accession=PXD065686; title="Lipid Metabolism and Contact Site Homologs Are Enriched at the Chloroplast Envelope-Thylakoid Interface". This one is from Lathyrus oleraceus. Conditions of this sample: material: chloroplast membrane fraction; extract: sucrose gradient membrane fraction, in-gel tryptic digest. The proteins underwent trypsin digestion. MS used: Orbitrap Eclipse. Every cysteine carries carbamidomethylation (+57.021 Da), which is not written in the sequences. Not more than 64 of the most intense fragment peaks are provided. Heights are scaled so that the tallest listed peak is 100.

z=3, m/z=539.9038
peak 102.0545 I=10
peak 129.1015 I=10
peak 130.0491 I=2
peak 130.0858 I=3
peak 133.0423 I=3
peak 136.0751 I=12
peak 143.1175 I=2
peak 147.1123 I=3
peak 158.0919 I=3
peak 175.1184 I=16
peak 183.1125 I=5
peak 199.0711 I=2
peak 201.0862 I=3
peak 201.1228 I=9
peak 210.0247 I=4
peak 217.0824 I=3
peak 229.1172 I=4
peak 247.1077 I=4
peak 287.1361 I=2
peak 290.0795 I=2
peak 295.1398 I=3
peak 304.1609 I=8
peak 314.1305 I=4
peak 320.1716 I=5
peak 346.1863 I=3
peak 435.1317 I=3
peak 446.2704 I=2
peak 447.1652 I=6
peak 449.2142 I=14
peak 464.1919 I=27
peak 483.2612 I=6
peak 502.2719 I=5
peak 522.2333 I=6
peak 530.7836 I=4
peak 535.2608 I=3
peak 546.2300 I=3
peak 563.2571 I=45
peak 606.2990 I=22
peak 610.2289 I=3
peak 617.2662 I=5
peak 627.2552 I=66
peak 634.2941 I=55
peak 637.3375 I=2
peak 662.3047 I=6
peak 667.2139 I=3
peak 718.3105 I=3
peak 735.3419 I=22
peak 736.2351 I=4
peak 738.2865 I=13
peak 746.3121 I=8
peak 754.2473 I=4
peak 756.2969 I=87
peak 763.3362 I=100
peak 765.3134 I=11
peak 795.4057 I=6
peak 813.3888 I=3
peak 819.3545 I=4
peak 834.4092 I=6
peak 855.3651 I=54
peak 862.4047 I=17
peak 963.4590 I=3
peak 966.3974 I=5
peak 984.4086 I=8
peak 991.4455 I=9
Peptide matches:
1. RYENAEVEYCER (confidence 99%)
PTMs: only the fixed ones | Backbone bonds with an ion: 10 of 11 | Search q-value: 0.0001 | Source protein: Inactive ATP-dependent zinc metalloprotease FTSHI 1 (KIW84_070709, A0A9D4VH19) | Residues whose order the peaks leave open: R1-Y2
Matched peaks:
ion	m/z
y(1)	175.1184
y(2)	304.1609
y(3)	464.1919
y(4)	627.2552
y(4)^2+	314.1305
y(5)	756.2969
y(6)	855.3651
y(7)	984.4086
b(2)	320.1716
b(3)	449.2142
b(4)	563.2571
b(5)	634.2941
b(6)	763.3362
b(7)	862.4047
b(8)	991.4455
y(1)-NH3	158.0919
y(2)-NH3	287.1361
y(3)-NH3	447.1652
y(4)-NH3	610.2289
y(5)-H2O	738.2865
y(7)-H2O	966.3974
b(4)-NH3	546.2300
b(5)-NH3	617.2662
b(6)-NH3	746.3121
a(4)	535.2608
a(5)	606.2990
a(6)	735.3419
a(7)	834.4092
int. AE	201.0862
int. EV-CO	201.1228
int. EV	229.1172
int. CE	290.0795
E immonium	102.0545
C(cam) immonium	133.0423
Y immonium	136.0751